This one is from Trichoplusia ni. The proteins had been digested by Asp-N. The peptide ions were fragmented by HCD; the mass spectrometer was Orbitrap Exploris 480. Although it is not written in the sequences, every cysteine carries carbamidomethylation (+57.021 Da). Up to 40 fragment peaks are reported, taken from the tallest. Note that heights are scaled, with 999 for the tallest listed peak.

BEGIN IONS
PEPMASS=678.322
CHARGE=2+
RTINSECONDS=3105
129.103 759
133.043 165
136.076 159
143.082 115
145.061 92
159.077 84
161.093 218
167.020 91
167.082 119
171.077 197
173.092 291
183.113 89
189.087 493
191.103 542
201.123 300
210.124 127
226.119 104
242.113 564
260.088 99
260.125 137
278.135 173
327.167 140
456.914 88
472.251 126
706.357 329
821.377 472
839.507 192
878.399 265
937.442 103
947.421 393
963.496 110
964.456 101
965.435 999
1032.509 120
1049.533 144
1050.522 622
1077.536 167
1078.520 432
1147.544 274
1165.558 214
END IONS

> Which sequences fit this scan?
DSLRYAN(deam)GSISTA (0.99)

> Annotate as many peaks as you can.
- 136.076: immonium Y
- 145.061: internal GS
- 161.093: internal ST-CO
- 171.077: internal ST-H2O
- 173.092: y2-H2O+
- 183.113: internal SL-H2O
- 189.087: internal ST
- 191.103: y2+
- 201.123: internal SL
- 260.088: internal N(deam)GS
- 260.125: y3-H2O+
- 278.135: y3+
- 472.251: b4+
- 706.357: b6+
- 821.377: b7+
- 878.399: b8+
- 937.442: a9+
- 947.421: b9-H2O+
- 965.435: b9+
- 1050.522: a10+
- 1078.520: b10+
- 1147.544: b11-H2O+
- 1165.558: b11+

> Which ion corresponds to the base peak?
Peak at m/z 965.435, assigned b9+: the first 9 residues (DSLRYANGS), charge 1+.

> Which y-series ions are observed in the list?
y2 and y3.

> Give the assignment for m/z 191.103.
The peak at m/z 191.103 is y2+: the last 2 residues (TA), charge 1+.

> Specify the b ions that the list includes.
b4, b6, b7, b8, b9, b10 and b11.